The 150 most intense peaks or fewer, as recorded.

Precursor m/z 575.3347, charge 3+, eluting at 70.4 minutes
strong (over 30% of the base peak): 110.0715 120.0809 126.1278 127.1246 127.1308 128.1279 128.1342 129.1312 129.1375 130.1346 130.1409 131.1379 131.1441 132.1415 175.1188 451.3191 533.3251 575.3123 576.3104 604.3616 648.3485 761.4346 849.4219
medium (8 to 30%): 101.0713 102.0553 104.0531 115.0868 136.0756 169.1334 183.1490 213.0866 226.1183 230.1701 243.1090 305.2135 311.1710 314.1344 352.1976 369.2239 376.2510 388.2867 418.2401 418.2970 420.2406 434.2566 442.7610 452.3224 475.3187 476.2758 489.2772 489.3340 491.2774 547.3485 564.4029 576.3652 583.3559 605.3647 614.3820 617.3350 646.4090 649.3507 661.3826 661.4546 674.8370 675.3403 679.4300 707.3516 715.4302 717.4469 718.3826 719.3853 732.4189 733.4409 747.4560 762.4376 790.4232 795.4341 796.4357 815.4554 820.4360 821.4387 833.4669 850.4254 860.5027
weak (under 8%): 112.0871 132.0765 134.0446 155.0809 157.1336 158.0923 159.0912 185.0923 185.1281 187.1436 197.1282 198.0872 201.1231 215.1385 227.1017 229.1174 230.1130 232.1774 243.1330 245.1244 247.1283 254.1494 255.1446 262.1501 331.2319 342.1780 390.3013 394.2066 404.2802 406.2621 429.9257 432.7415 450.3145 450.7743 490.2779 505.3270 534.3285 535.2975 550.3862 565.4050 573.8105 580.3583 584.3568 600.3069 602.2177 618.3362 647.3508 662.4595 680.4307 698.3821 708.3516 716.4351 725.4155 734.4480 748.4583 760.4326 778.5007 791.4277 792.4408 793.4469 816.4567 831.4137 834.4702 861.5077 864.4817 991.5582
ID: [TMTpro]-LDLSPVPDTIPPR
Match probability: 99%
Mods: a TMTpro tag on the N-terminus; Monoisotopic mass: 1722.9841 Da; Bonds covered: 9 of 12; Precursor neutral mass: 1722.982 Da; Order not shown by the fragments: P5-V6, T9-I10
Ion assignments:
- Imm-R-NH3, 112.0871
- reporter ion, 126.1278
- reporter ion, 127.1246
- reporter ion, 127.1308
- reporter ion, 128.1279
- reporter ion, 128.1342
- reporter ion, 129.1312
- reporter ion, 129.1375
- reporter ion, 130.1346
- reporter ion, 130.1409
- reporter ion, 131.1379
- reporter ion, 131.1441
- reporter ion, 132.1415
- y1-NH3, 158.0923
- y1, 175.1188
- y2-NH3, 255.1446
- cleaved tag, 305.2135
- y3-NH3, 352.1976
- y3, 369.2239
- a1, 390.3013
- b1, 418.2970
- a2, 505.3270
- b2, 533.3251
- b2 isotope, 534.3285
- y5, 583.3559
- y5 isotope, 584.3568
- b3, 646.4090
- y6, 698.3821
- b4-H2O, 715.4302
- b4-H2O isotope, 716.4351
- b4, 733.4409
- b4 isotope, 734.4480
- y7, 795.4341
- y7 isotope, 796.4357
- y9, 991.5582

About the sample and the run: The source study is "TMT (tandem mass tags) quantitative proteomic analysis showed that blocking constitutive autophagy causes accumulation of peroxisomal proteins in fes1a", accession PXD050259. Sample species: Arabidopsis thaliana. Digestion: trypsin. Acquisition details: instrument Q Exactive HF, fragmentation HCD.